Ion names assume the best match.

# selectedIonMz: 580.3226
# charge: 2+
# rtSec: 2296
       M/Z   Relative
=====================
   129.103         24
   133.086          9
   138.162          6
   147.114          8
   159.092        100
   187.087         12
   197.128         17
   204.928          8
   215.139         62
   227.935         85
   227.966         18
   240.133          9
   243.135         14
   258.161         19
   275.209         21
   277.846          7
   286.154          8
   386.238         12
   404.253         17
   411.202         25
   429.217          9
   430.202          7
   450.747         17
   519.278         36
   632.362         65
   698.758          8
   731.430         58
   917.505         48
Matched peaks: y1 +K 147.114; y2 +K 275.209; y3 +E 404.253; y4 +D 519.278; y5 +I 632.362; y6 +V 731.430; y7 +W 917.505; b2 +EL 243.135; b3 +W 429.217; y1-H2O 129.103; y3-H2O 386.238; y7-NH3^2 450.747; b3-H2O 411.202; a2 215.139; internal WV-CO 258.161; internal WV 286.154; imm. W 159.092
Top candidate: ELWVIDEKK - 99%
PTMs: none
Chemical formula: C54H86N12O16
Monoisotopic mass: 1158.6285 Da
Precursor mass error: +1.9 ppm
Cleavages seen: 7 of 8
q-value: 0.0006
Precursor neutral mass: 1158.631 Da

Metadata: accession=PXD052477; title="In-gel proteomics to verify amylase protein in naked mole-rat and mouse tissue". The study's record names Mus musculus and Heterocephalus glaber. The sample: extract: in-gel tryptic digest. Protein digestion was performed with trypsin. Fragmentation was carried out by HCD, with Orbitrap Exploris 480 as the instrument.